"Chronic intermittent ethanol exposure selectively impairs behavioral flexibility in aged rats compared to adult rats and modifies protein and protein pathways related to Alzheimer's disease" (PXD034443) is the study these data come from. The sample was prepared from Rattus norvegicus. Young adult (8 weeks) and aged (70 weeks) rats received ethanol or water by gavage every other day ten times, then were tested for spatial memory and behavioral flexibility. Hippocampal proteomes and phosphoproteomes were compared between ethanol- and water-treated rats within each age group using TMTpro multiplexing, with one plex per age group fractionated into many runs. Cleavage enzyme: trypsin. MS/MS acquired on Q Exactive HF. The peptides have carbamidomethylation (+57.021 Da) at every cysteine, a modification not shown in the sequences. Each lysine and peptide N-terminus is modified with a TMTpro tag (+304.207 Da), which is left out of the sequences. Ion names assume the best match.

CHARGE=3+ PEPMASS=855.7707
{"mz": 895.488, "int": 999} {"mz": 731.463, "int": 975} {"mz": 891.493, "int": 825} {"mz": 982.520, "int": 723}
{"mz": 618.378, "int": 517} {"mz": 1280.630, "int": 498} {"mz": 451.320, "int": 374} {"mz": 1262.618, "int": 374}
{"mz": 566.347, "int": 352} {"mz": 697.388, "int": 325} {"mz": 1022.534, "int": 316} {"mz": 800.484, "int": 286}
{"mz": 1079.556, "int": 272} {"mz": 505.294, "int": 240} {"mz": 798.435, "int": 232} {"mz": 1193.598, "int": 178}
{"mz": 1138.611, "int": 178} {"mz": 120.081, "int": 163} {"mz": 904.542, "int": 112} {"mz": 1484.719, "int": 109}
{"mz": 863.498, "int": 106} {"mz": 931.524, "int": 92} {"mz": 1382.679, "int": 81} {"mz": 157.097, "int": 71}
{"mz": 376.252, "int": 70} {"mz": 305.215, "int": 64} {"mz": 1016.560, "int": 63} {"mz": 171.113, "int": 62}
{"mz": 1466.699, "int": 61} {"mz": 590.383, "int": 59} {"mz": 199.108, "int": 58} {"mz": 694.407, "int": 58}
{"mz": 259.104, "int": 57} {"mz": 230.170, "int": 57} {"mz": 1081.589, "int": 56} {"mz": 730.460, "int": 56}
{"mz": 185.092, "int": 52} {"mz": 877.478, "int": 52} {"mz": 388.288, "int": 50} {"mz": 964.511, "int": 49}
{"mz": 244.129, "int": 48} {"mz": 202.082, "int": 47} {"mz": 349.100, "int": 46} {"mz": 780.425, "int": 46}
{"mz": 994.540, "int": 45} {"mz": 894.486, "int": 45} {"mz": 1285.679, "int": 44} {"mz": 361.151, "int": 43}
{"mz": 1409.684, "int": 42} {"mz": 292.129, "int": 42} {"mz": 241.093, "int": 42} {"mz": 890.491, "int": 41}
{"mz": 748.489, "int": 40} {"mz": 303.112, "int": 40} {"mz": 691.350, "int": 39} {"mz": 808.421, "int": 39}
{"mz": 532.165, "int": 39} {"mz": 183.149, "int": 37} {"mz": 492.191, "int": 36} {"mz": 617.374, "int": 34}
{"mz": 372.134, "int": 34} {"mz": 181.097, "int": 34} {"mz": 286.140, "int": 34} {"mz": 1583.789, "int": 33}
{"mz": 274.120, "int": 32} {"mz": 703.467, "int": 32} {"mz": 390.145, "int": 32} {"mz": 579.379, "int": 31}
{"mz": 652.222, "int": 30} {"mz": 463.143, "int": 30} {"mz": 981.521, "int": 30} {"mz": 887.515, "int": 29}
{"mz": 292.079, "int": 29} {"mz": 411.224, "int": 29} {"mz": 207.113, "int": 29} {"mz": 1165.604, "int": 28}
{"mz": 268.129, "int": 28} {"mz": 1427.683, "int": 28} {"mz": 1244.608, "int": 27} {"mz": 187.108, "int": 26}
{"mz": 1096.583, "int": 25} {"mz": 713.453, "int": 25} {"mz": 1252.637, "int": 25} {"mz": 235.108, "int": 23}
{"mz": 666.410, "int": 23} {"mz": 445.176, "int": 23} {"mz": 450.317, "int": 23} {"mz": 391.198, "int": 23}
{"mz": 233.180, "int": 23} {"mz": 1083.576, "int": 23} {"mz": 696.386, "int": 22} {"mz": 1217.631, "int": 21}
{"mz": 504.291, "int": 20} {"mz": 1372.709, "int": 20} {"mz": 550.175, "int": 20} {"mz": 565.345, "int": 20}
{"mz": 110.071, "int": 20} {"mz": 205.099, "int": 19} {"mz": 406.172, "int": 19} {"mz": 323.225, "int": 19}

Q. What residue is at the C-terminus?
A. K, that is, lysine.

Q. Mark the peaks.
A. 451.320 [y1 +K], 566.347 [y2 +D], 697.388 [y3 +M], 798.435 [y4 +T], 895.488 [y5 +P], 982.520 [y6 +S], 1081.589 [y7 +V], 1138.611 [y8 +G], 1285.679 [y9 +F], 1372.709 [y10 +S], 376.252 [b1 +A], 505.294 [b2 +E], 618.378 [b3 +I], 731.463 [b4 +L], 891.493 [b5 +C], 1022.534 [b6 +M], 1079.556 [b7 +G], 1193.598 [b8 +N], 1280.630 [b9 +S], 1484.719 [b11 +FG], 1583.789 [b12 +V], 780.425 [y4-18], 877.478 [y5-18], 964.511 [y6-18], 713.453 [b4-18], 1262.618 [b9-18], 1409.684 [b10-18], 1466.699 [b11-18], 590.383 [a3], 703.467 [a4], 863.498 [a5], 994.540 [a6], 1165.604 [a8], 1252.637 [a9], 157.097 [int(GV)], 171.113 [int(PT-28)], 181.097 [int(PT-18)], 185.092 [int(SP)], 187.108 [int(VS)], 199.108 [int(PT)], 202.082 [int(NS)], 205.099 [int(FG)], 207.113 [int(SF-28)], 235.108 [int(SF)], 241.093 [int(GNS-18)], 244.129 [int(GVS)], 259.104 [int(GNS)], 268.129 [int(SPT-18)], 274.120 [int(LC)], 286.140 [int(SPT)], 292.079 [int(CM)], 292.129 [int(SFG)], 303.112 [int(MGN)], 349.100 [int(CMG)], 390.145 [int(MGNS)], 391.198 [int(SFGV)], 406.172 [int(GNSF)], 445.176 [int(PTMD)], 463.143 [int(CMGN)], 120.081 [Imm-F], 305.215 [intact tag]

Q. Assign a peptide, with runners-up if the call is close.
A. AEILCMGNSFGVSPTMDK (confidence 0.99)

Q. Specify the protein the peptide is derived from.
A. Rap guanine nucleotide exchange factor 2 (Rapgef2, F1M386), residues 190 to 207.

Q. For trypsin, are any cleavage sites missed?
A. Zero.

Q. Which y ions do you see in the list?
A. y1, y2, y3, y4, y5, y6, y7, y8, y9 and y10.